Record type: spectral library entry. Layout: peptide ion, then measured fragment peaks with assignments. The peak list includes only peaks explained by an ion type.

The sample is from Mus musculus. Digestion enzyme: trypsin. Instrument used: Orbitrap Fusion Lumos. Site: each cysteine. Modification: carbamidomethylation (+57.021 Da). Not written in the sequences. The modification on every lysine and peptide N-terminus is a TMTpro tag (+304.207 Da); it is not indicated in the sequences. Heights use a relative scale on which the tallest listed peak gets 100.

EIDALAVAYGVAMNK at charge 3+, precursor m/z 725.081
-----
peak(136.076, 19) <imm. Y>
peak(143.120, 4) <internal-AV-CO>
peak(157.099, 3) <internal-GV>
peak(171.114, 4) <internal-AV>
peak(207.114, 3) <internal-AY-CO>
peak(221.093, 5) <internal-YG>
peak(228.135, 3) <internal-GVA>
peak(235.109, 4) <internal-AY>
peak(292.129, 7) <internal-AYG>
peak(305.217, 9) <whole tag>
peak(320.163, 3) <internal-YGV>
peak(391.198, 3) <internal-VAYG>
peak(434.258, 7) <b1>
peak(451.321, 26) <y1>
peak(547.345, 4) <b2>
peak(565.364, 29) <y2>
peak(662.372, 28) <b3>
peak(696.409, 22) <y3>
peak(733.408, 100) <b4>
peak(767.445, 25) <y4>
peak(818.497, 3) <a5>
peak(846.491, 35) <b5>
peak(866.513, 5) <y5>
peak(917.530, 67) <b6>
peak(923.533, 5) <y6>
peak(1016.599, 12) <b7>
peak(1087.638, 9) <b8>
-----
ID confidence: 99%

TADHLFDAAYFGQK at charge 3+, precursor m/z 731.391
-----
peak(110.072, 100) <imm. H>
peak(120.082, 11) <imm. F>
peak(136.076, 12) <imm. Y>
peak(305.217, 14) <whole tag>
peak(365.198, 96) <b4++>
peak(421.739, 20) <b5++>
peak(451.323, 34) <y1>
peak(552.790, 48) <b7++>
peak(553.291, 50) <b7++ isotope>
peak(579.381, 16) <y2>
peak(588.309, 20) <b8++>
peak(592.327, 69) <b3>
peak(636.402, 26) <y3>
peak(729.385, 26) <b4>
-----
ID confidence: 90%

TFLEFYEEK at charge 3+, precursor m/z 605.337
-----
peak(102.055, 17) <imm. E>
peak(120.081, 100) <imm. F>
peak(136.076, 84) <imm. Y>
peak(226.165, 2) <y1++>
peak(243.137, 2) <internal-LE>
peak(265.119, 7) <internal-YE-CO>
peak(281.683, 4) <y2-H2O++>
peak(283.145, 8) <internal-FY-CO>
peak(293.114, 5) <internal-YE>
peak(305.216, 11) <whole tag>
peak(311.143, 2) <internal-FY>
peak(378.271, 2) <a1>
peak(406.263, 15) <b1>
peak(451.322, 43) <y1>
peak(525.340, 5) <a2>
peak(535.326, 4) <b2-H2O>
peak(553.333, 36) <b2>
peak(562.354, 6) <y2-H2O>
peak(580.365, 28) <y2>
peak(638.423, 8) <a3>
peak(666.417, 34) <b3>
peak(691.398, 7) <y3-H2O>
peak(709.408, 20) <y3>
peak(767.463, 10) <a4>
peak(795.460, 74) <b4>
peak(872.474, 6) <y4>
peak(914.534, 8) <a5>
peak(942.530, 16) <b5>
-----
ID confidence: 99%

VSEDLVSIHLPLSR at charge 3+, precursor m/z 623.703
-----
peak(110.072, 65) <imm. H>
peak(175.120, 20) <y1>
peak(201.125, 57) <internal-SI>
peak(404.287, 26) <b1>
peak(455.270, 18) <y4-NH3>
peak(472.292, 49) <y4>
peak(491.311, 17) <b2>
peak(585.371, 34) <y5>
peak(722.437, 47) <y6>
peak(735.388, 100) <b4>
peak(848.479, 33) <b5>
peak(922.555, 40) <y8>
-----
ID confidence: 99%

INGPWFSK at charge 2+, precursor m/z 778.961
-----
peak(120.081, 50) <imm. F>
peak(159.092, 100) <imm. W>
peak(305.216, 91) <whole tag>
peak(390.307, 36) <a1>
peak(418.302, 54) <b1>
peak(451.322, 100) <y1>
peak(532.341, 26) <b2>
peak(538.358, 44) <y2>
peak(589.364, 23) <b3>
peak(685.427, 32) <y3>
peak(844.505, 26) <a5>
peak(872.504, 17) <b5>
peak(968.559, 11) <y5>
peak(1025.580, 17) <y6>
peak(1139.602, 13) <y7>
-----
ID confidence: 99%

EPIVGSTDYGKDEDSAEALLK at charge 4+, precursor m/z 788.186
-----
peak(102.056, 7) <imm. E>
peak(136.076, 20) <imm. Y>
peak(159.077, 6) <internal-SA>
peak(173.092, 4) <internal-AE-CO>
peak(201.088, 9) <internal-AE>
peak(217.083, 4) <internal-TD>
peak(305.216, 14) <whole tag>
peak(361.139, 4) <internal-GSTD>
peak(406.263, 6) <a1>
peak(434.259, 59) <b1>
peak(451.322, 100) <y1>
peak(490.334, 4) <internal-GK>
peak(531.309, 16) <b2>
peak(564.407, 81) <y2>
peak(605.359, 6) <internal-GKD>
peak(616.402, 14) <a3>
peak(644.398, 97) <b3>
peak(653.401, 4) <internal-YGK>
peak(677.493, 25) <y3>
peak(715.467, 5) <a4>
peak(743.465, 44) <b4>
peak(748.537, 14) <y4>
peak(800.488, 19) <b5>
peak(878.507, 8) <b11++>
peak(1092.552, 5) <b15-H2O++>
peak(1103.605, 15) <b8>
-----
ID confidence: 99%